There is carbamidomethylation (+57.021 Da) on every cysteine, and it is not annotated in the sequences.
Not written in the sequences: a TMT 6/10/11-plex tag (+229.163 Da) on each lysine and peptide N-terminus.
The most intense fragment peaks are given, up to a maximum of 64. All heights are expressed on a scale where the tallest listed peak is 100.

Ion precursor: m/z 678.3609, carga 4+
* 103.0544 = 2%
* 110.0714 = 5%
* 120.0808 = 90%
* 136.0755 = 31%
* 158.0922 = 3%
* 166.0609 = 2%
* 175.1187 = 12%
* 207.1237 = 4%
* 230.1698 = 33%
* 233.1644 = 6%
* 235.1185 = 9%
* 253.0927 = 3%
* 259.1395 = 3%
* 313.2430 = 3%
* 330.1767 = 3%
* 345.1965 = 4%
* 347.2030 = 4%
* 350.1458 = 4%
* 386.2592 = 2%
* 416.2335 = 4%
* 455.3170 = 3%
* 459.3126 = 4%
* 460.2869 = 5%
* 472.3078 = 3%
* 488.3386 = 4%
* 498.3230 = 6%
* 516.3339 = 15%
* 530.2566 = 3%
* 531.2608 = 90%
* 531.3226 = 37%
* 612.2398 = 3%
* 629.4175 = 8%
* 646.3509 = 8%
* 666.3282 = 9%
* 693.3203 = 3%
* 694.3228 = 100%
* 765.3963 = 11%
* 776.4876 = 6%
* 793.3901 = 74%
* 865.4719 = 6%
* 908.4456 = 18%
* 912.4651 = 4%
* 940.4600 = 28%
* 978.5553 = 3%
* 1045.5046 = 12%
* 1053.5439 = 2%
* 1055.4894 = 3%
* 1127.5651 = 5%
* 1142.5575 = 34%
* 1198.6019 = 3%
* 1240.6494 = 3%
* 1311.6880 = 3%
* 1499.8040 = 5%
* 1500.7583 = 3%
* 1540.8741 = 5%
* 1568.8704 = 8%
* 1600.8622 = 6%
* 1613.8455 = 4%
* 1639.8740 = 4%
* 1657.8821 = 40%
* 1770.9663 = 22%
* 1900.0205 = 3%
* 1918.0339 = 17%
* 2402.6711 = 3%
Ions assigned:
110.07 → imm(H)
120.08 → imm(F)
136.08 → imm(Y)
158.09 → y1-NH3
175.12 → y1
207.12 → PH-CO internal
230.17 → tag ion
235.12 → PH internal
253.09 → HD internal
259.14 → y2-NH3
330.18 → y3-NH3
345.20 → b1
347.20 → y3
350.15 → PHD internal
416.23 → b2
455.32 → KP internal
459.31 → TK internal
460.29 → y4
498.32 → GTK-H2O internal
516.33 → GTK internal
531.26 → b3
531.32 → y5
612.24 → PHDFD internal
629.42 → LGTK internal
646.35 → y6
666.33 → a4
694.32 → b4
765.40 → a5
793.39 → b5
908.45 → y8
912.47 → a6
940.46 → b6
1045.50 → y9
1053.54 → b7
1142.56 → y10
1499.80 → y11
1540.87 → a10
1568.87 → b10
1600.86 → y12
1639.87 → y13-H2O
1657.88 → y13
1770.97 → y14
Best candidate: DADYVFLGTKPHDFDALATR
Estimated confidence: very high, 99%
Mods: only the fixed ones
Molecular formula: C118[13C]8H190N28[15N]2O36
Calculated monoisotopic mass: 2709.4168 Da
Mass error: -0.9 ppm
Share of listed intensity explained: 90%
Bonds covered: 17 of 19
Order not shown by the fragments: D13-F14, A18-T19

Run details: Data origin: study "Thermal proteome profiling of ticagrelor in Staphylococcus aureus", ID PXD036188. The sample comes from Staphylococcus aureus. Sample details: tmt mix: ticagrelor doses and temperatures (2D thermal proteome profiling). Proteins were proteolysed with trypsin. MS instrument: Q Exactive.